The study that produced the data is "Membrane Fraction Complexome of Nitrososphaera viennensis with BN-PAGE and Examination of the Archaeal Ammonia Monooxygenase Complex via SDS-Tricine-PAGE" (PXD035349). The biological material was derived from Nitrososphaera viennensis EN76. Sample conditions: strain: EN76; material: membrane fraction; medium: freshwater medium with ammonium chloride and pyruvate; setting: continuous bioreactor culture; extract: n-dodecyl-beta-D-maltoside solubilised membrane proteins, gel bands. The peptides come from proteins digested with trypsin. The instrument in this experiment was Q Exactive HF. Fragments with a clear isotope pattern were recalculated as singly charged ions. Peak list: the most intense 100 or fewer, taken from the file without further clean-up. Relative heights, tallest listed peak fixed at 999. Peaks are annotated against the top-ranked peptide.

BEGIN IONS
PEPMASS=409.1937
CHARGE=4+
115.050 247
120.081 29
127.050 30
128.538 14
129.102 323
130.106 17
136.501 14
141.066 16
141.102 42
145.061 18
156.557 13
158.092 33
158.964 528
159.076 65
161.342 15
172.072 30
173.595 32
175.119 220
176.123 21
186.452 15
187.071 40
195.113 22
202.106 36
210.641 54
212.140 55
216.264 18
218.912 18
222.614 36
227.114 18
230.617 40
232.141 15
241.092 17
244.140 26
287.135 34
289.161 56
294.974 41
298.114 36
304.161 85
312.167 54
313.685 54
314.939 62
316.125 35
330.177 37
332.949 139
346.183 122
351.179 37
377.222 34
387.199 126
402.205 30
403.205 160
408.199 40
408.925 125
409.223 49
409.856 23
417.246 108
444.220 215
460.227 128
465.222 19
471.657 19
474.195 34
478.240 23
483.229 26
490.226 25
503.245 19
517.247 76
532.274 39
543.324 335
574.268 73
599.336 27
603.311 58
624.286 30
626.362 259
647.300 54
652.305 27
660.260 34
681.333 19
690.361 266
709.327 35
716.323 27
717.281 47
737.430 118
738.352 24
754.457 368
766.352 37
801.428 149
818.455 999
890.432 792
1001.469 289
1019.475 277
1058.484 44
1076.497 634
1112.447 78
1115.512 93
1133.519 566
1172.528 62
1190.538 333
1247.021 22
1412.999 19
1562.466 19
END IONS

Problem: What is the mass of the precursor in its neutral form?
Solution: Multiplying (m/z − 1.00728) by 4 gives a neutral mass of 1632.746 Da.

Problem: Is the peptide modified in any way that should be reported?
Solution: No, nothing to report.

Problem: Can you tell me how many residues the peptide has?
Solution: It contains 17 residues.

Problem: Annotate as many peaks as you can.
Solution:
- y1, 175.119
- y2, 304.161
- y3, 417.246
- y4, 532.274
- y5, 647.300
- y6(2+), 402.205
- y7, 890.432
- y8, 1019.475
- y9, 1076.497
- y10, 1133.519
- y11, 1190.538
- y12(2+), 624.286
- b4, 330.177
- b5, 387.199
- b6, 444.220
- b6(2+), 222.614
- y1-17, 158.092
- y2-17, 287.135
- y8-18, 1001.469
- y9-18, 1058.484
- y10-18, 1115.512
- y11-18, 1172.528
- b4-18, 312.167
- b7-18, 483.229
- int(GG), 115.050
- int(GS-18), 127.050
- int(GS), 145.061
- int(GE-28), 159.076
- int(GGG), 172.072
- int(GE), 187.071
- int(SR), 244.140
- int(SRDD), 474.195
- y1+i, 176.123

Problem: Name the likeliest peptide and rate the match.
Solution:
#1 KGGSGGGGGESRDDIER | 99%

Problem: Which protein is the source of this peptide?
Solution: Putative ammonia monooxygenase-associated protein (amoX, A0A060HKG4), residues 13 to 29.